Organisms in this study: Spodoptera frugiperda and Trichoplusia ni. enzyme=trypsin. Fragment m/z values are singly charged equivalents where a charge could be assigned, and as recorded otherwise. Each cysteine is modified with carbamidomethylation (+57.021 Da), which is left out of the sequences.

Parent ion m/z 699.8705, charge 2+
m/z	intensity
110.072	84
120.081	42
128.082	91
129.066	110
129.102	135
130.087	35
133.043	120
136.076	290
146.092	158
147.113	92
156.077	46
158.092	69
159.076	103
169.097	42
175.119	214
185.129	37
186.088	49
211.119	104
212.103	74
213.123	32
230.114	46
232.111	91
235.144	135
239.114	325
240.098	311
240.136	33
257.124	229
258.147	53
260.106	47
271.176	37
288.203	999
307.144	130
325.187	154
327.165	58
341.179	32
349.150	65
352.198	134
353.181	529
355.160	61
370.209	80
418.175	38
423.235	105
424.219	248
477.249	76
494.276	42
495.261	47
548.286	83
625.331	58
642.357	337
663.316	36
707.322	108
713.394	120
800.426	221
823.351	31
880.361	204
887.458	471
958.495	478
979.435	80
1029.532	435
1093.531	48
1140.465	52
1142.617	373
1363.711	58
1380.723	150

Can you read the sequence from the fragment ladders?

Precursor (2+) at m/z 699.8705: neutral mass 1397.726 Da.

Here is the y series, read from the C-terminus and starting from water plus a proton (19.018):
y1 175.119: +156.101 = R
y2 288.203: +113.084 = L/I
y? 642.357: +354.154 = an unresolved gap
y? 713.394: +71.037 = A
y? 800.426: +87.032 = S
y? 887.458: +87.032 = S
y? 958.495: +71.037 = A
y? 1029.532: +71.037 = A
y? 1142.617: +113.085 = L/I
Spacing between the final y ion and MH+: 256.12 = a gap consistent with Q + Q

For the b series, read from the N-terminus and start from a proton (1.007):
b2 257.124: +256.117 = a gap consistent with Q + Q
b3 370.209: +113.085 = L/I

These singly charged ions give only part of the sequence: <gap 256.117>LAASSA<gap 354.154>LR. Mass does not tell L from I, so L stands for either.

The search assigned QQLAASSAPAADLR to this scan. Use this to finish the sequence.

QQ accounts for the 256.117 gap (calc. 256.117).
PAAD accounts for the 354.154 gap (calc. 354.154).
Its calculated mass is 1397.726 Da, and the precursor gives 1397.726.

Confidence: 0.99
Fragment annotation: y1-NH3 158.092 | AS internal 159.076 | AP internal 169.097 | y1 175.119 | LA internal 185.129 | AAS-H2O internal 212.103 | AAS internal 230.114 | b2-H2O 239.114 | b2-NH3 240.098 | APA internal 240.136 | b2 257.124 | y2-NH3 271.176 | y2 288.203 | SAPA internal 327.165 | b3-H2O 352.198 | b3-NH3 353.181 | PAAD internal 355.160 | b3 370.209 | b4-H2O 423.235 | b4-NH3 424.219 | b5-H2O 494.276 | b5-NH3 495.261 | y6-NH3 625.331 | y6 642.357 | y7 713.394 | y8 800.426 | y9 887.458 | y10 958.495 | y11 1029.532 | b12-H2O 1093.531 | y12 1142.617